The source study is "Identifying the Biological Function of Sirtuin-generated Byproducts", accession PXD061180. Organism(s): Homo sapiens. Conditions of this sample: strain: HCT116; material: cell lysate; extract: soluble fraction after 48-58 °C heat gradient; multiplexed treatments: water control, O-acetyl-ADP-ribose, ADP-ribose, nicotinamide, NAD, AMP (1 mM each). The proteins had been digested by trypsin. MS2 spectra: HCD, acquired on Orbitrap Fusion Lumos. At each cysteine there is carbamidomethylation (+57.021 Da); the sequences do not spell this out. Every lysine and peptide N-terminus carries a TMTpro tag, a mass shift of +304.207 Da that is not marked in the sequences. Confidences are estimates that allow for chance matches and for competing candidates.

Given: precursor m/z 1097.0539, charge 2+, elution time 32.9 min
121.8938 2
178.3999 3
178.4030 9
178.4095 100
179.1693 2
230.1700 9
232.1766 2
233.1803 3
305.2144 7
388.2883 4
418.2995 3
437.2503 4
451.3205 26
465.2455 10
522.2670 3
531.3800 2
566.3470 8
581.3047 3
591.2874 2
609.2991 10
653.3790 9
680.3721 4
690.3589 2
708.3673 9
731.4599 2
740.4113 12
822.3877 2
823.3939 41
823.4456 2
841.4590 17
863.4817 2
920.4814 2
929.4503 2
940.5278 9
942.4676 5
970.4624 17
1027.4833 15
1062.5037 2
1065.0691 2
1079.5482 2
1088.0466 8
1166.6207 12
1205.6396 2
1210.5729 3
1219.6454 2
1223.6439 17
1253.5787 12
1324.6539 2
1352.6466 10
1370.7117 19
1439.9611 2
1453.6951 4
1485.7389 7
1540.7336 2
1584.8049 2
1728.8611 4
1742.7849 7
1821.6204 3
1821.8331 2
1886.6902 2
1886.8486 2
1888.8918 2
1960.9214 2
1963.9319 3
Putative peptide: CGSVDFGPEVTSSDK 99%
Modifications: only the fixed ones | Calculated mass: 2192.0916 Da | Mass error: +0.7 ppm | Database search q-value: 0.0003 | Protein: Vacuolar protein sorting-associated protein 33B (VPS33B, Q9H267) | Residues whose order the peaks leave open: P8-E9
Peak annotations:
305.2144 → whole tag
437.2503 → a1
451.3205 → y1
465.2455 → b1
522.2670 → b2
566.3470 → y2
581.3047 → a3
591.2874 → b3-H2O
609.2991 → b3
653.3790 → y3
680.3721 → a4
690.3589 → b4-H2O
708.3673 → b4
740.4113 → y4
823.3939 → b5
823.4456 → y5-H2O
841.4590 → y5
940.5278 → y6
942.4676 → a6
970.4624 → b6
1027.4833 → b7
1088.0466 → p-H2O++
1166.6207 → y8
1205.6396 → y9-H2O
1223.6439 → y9
1253.5787 → b9
1324.6539 → a10
1352.6466 → b10
1370.7117 → y10
1453.6951 → b11
1485.7389 → y11
1540.7336 → b12
1584.8049 → y12
1728.8611 → y14
1742.7849 → b14